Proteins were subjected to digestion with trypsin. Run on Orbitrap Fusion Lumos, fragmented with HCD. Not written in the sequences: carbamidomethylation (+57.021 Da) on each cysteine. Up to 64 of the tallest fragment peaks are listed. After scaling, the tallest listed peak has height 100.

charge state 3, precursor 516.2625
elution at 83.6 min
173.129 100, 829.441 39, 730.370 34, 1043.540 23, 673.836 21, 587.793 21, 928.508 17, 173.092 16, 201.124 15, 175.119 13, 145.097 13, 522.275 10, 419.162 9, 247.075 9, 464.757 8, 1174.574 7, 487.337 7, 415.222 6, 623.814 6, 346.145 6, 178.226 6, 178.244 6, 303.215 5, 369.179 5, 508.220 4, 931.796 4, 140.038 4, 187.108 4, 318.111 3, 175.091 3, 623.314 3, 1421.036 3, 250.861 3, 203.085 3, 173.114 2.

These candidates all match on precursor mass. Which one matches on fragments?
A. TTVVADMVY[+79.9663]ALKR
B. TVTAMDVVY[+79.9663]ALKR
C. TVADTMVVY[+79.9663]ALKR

B, peptide TVTAMDVVY[+79.9663]ALKR.

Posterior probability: 0.99
Matched peaks:
m/z 175.119: y_1
m/z 303.215: y_2
m/z 487.337: y_4
m/z 730.370: y_5
m/z 829.441: y_6
m/z 415.222: y_6 2+
m/z 928.508: y_7
m/z 464.757: y_7 2+
m/z 1043.540: y_8
m/z 522.275: y_8 2+
m/z 1174.574: y_9
m/z 587.793: y_9 2+
m/z 623.314: y_10 2+
m/z 673.836: y_11 2+
m/z 201.124: b_2
m/z 173.129: a_2
m/z 145.097: int. TA-CO
m/z 173.092: int. TA
m/z 175.091: int. AM-CO
m/z 203.085: int. AM
m/z 247.075: int. MD
m/z 346.145: int. MDV
m/z 419.162: int. TAMD